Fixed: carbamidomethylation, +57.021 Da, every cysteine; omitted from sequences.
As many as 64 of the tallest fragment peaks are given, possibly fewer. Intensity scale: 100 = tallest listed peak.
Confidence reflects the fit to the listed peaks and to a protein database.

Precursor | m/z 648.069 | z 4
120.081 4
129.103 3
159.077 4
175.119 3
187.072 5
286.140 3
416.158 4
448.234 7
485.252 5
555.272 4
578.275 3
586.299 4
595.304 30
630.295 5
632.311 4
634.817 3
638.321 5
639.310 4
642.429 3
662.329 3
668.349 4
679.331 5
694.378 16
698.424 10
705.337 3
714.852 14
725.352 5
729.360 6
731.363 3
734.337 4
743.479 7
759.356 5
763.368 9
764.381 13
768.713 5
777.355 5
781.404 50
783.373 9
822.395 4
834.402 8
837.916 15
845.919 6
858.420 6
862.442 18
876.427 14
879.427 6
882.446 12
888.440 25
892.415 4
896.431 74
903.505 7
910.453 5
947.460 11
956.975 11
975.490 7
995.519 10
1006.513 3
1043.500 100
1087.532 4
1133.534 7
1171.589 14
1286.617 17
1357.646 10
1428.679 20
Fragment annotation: 175.119 is y1 | 448.234 is y3 | 595.304 is y4 | 694.378 is y5 | 781.404 is y6 | 896.431 is y7 | 1043.500 is y8 | 1171.589 is y9 | 586.299 is y9^2 | 1286.617 is y10 | 1357.646 is y11 | 679.331 is y11^2 | 1428.679 is y12 | 714.852 is y12^2 | 764.381 is y13^2 | 837.916 is y14^2 | 888.440 is y15^2 | 956.975 is y16^2 | 638.321 is y16^3 | 768.713 is y19^3 | 187.072 is b2 | 286.140 is b3 | 578.275 is y4-NH3 | 634.817 is y10-H2O^2 | 879.427 is y15-H2O^2 | 159.077 is a2 | 416.158 is int. DYH | 485.252 is int. HTFV | 120.081 is immonium F
Possible peptides:
  GEVLDYHTFVAADKFDSVFICR, probability 99%
Chemical formula: C118H173N29O35S | Calculated monoisotopic mass: 2588.2370 Da | Explained intensity: 68% | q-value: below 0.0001 | Protein match: Putative splicing factor 3b, subunit 3 (BN1205_024620, B9PGZ9) | Position in protein: 1053-1074 | Neutral mass: 2588.247 Da

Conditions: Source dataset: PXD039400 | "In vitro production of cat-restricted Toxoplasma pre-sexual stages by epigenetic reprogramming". The study covers Homo sapiens and Toxoplasma gondii RH. Sample conditions: strain: RH AP2XII-1 mAID / AP2XI-2 mAID; material: infected human foreskin fibroblast cells; genotype: AP2XII-1 and AP2XI-2 conditional double knockdown (auxin-inducible degron); treatment: indole-3-acetic acid (AP2 depletion); time: 48 h; medium: DMEM with 10% fetal bovine serum. Enzyme: trypsin. Acquired on Q Exactive HF.